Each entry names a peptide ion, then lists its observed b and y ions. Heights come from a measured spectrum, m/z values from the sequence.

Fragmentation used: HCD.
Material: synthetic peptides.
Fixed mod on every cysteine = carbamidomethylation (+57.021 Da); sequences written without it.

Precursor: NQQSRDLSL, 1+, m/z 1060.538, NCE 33
243.11=36 b2
371.17=33 b3
458.20=14 b4
603.35=8 y5
614.30=44 b5
690.38=14 y6
729.33=100 b6
818.44=15 y7
842.41=17 b7
929.44=36 b8
946.50=7 y8

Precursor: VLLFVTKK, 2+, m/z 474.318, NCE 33
147.11=30 y1
213.16=77 b2
275.21=22 y2
311.70=2 y5²⁺
326.24=8 b3
368.24=12 y6²⁺
376.26=41 y3
424.78=11 y7²⁺
473.31=4 b4
475.32=35 y4
622.39=72 y5
735.48=100 y6
848.56=24 y7

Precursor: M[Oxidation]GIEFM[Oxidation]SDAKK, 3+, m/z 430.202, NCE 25
147.11=22 y1
173.63=10 y3²⁺
205.06=11 b2
231.14=2 y4²⁺
274.66=12 y5²⁺
275.21=11 y2
318.15=22 b3
346.24=26 y3
348.17=24 y6²⁺
421.71=45 y7²⁺
447.19=15 b4
461.27=20 y4
486.23=52 y8²⁺
542.77=17 y9²⁺
548.30=100 y5
571.28=43 y10²⁺
594.26=27 b5
695.34=13 y6
842.41=8 y7
971.45=6 y8